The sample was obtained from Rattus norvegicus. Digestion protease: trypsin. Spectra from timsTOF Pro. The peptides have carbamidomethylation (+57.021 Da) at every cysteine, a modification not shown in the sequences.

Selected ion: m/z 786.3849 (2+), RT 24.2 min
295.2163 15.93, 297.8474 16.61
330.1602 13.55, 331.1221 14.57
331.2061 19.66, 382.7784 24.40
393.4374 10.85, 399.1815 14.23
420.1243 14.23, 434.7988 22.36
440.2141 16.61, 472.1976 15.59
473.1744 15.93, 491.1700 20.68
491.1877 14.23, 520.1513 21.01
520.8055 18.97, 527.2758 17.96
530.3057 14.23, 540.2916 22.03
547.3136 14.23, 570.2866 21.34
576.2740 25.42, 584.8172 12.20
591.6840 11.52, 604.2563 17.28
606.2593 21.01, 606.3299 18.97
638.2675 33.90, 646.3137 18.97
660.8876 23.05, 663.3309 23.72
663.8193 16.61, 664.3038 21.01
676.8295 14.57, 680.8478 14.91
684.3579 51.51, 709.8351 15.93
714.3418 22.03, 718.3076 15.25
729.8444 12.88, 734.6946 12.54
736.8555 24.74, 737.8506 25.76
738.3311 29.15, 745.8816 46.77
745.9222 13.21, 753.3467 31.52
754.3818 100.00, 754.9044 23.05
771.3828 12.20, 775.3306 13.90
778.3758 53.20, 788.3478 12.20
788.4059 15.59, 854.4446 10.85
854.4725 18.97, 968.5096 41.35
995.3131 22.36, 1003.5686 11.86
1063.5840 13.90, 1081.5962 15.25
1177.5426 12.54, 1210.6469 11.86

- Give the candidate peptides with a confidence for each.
  1. VM(ox)DELNGLHSELAK | 99%

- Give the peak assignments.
  473.1744 [b4-H2O], 491.1877 [b4], 547.3136 [y5], 604.2563 [b5], 663.3309 [y12 2+], 684.3579 [y6], 718.3076 [b6], 736.8555 [y13 2+], 775.3306 [b7], 854.4725 [y8], 968.5096 [y9], 1063.5840 [y10-H2O], 1081.5962 [y10], 1177.5426 [b11-CH4SO], 1210.6469 [y11]